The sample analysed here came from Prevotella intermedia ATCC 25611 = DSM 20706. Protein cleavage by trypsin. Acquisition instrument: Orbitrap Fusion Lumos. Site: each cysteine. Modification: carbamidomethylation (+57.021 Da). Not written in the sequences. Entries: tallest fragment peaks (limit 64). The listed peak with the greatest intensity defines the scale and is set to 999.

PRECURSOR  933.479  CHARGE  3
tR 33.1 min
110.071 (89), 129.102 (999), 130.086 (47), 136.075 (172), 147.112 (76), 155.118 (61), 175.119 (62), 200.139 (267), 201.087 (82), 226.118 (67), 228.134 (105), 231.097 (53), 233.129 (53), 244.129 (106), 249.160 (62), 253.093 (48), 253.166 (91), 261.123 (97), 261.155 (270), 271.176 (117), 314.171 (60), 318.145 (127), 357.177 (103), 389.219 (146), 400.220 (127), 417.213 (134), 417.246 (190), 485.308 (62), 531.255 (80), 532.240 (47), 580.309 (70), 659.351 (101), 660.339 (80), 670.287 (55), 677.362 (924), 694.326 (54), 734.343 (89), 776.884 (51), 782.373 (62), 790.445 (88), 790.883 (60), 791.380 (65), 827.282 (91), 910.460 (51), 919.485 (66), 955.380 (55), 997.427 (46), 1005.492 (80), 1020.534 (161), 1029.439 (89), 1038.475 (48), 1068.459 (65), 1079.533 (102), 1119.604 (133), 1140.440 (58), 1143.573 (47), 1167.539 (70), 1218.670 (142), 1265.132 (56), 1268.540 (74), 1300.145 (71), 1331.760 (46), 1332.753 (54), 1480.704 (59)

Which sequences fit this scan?
AKAEIESDDQHDKIVVTEIPYGVNK
Certainty: high, 99%
Alternative assignments: none

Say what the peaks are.
  110.071 Imm-H
  129.102 y_1-H2O
  130.086 y_1-NH3
  136.075 Imm-Y
  147.112 y_1
  200.139 b_2
  201.087 internal-AE
  231.097 internal-TE
  233.129 internal-PY-CO
  244.129 y_2-NH3
  253.093 internal-HD
  253.166 b_3-H2O
  261.123 internal-PY
  261.155 y_2
  271.176 b_3
  314.171 internal-AEI
  318.145 internal-PYG
  400.220 b_4
  417.213 internal-PYGV
  417.246 y_4
  531.255 internal-PYGVN
  580.309 y_5
  660.339 y_6-NH3
  670.287 b_12^2+
  677.362 y_6
  734.343 b_13^2+
  782.373 b_14-NH3^2+
  790.445 y_7
  790.883 b_14^2+
  791.380 b_14^2+ iso1
  919.485 y_8
  1020.534 y_9
  1119.604 y_10
  1143.573 y_20^2+
  1218.670 y_11
  1300.145 y_23^2+
  1331.760 y_12
  1332.753 y_12 iso1

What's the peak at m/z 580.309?
That's y_5 at m/z 580.309, in other words the last 5 residues (YGVNK), charge 1+.